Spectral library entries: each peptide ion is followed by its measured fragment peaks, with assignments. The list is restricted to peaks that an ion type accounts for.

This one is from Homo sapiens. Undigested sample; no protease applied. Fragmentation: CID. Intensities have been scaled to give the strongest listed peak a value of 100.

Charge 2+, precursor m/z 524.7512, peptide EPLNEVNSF
166.086	26	y1
253.118	43	y2
350.134	27	y3-NH3
367.161	33	y3
436.218	12	b4-H2O
448.219	21	y4-H2O
449.202	43	y4-NH3
466.228	16	y4
565.263	36	b5-H2O
577.263	14	y5-H2O
583.272	62	b5
664.330	11	b6-H2O
682.341	77	b6
691.304	23	y6-H2O
709.312	14	y6
796.384	73	b7
865.406	20	b8-H2O
883.415	100	b8
Estimated confidence: 0.99